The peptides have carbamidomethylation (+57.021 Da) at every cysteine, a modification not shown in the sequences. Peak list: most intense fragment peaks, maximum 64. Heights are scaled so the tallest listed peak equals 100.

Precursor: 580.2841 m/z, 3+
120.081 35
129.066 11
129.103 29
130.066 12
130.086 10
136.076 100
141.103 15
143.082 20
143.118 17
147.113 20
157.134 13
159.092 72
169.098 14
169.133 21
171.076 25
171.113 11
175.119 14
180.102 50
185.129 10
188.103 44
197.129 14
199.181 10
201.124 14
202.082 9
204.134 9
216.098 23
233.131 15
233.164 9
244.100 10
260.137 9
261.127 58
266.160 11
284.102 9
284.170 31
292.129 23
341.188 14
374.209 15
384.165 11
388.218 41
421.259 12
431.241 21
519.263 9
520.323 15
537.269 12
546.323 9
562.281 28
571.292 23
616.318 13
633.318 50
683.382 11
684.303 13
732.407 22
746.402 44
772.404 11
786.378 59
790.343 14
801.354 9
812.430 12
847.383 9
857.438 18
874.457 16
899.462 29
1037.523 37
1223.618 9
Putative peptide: NTWNSVYQLAMFHK (confidence 99%)
Modifications: none | Monoisotopic mass: 1737.8297 Da | Source protein: Uncharacterized protein (PSYICH_LOCUS4432, A0A9P0GA08) | Species: Psylliodes chrysocephalus
Peak annotations:
ion	m/z
imm(F)	120.08
y1-H2O	129.10
y1-NH3	130.09
imm(Y)	136.08
y1	147.11
int. LA-CO	157.13
imm(W)	159.09
int. LA	185.13
a2	188.10
int. NS	202.08
b2	216.10
y2-H2O	266.16
y2	284.17
int. YQ	292.13
b3-H2O	384.17
y3	431.24
y8²⁺	519.26
y4	562.28
y5	633.32
b6-H2O	684.30
y6	746.40
y7-NH3	857.44
y7	874.46
y8	1037.52
y10	1223.62

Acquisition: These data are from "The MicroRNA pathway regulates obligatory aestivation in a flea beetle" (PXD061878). Biological source: Psylliodes chrysocephalus. Experimental condition: material: whole body, adult females (pool of 4). Peptides were produced with trypsin as the protease. Mass spectrometer Q Exactive, fragmentation HCD.